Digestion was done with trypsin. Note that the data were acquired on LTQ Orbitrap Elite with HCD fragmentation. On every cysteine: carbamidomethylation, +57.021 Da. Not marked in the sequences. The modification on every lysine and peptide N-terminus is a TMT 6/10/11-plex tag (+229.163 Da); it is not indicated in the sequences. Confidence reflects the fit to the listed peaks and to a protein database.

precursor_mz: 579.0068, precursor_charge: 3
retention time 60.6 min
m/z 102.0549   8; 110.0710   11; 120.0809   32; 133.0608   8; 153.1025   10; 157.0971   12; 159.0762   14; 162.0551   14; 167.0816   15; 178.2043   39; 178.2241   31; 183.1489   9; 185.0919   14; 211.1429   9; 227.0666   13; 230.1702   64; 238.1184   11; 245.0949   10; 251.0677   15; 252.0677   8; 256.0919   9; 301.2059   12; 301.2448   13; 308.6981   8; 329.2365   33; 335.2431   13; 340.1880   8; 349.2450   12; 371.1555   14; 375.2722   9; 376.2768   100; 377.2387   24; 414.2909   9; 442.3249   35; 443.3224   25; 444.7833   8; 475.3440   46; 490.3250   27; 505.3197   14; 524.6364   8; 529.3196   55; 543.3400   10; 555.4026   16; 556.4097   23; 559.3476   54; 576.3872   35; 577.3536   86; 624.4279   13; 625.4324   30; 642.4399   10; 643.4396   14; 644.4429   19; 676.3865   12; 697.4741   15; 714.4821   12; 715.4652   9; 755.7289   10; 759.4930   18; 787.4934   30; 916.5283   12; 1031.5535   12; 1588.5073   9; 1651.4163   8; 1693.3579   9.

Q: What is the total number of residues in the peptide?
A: Peptide length = 11 residues.

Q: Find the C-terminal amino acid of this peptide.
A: Lysine, written K.

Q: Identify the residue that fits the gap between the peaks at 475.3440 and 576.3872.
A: The gap amounts to 101.0432; the matching residue is threonine (T) at residue mass 101.0477.

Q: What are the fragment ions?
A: 376.2768 -> y1+ +K | 475.3440 -> y2+ +V | 576.3872 -> y3+ +T | 377.2387 -> b1+ +F | 490.3250 -> b2+ +I | 577.3536 -> b3+ +S | 787.4934 -> b5+ +PL | 916.5283 -> b6+ +E | 1031.5535 -> b7+ +D | 559.3476 -> b3-H2O+ | 349.2450 -> a1+ | 759.4930 -> a5+ | 340.1880 -> internal PLE | 102.0549 -> immonium E | 120.0809 -> immonium F | 230.1702 -> cleaved tag

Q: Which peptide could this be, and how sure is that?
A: {"FISPLEDQTVK": 0.99}

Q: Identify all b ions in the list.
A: b1, b2, b3, b5, b6 and b7.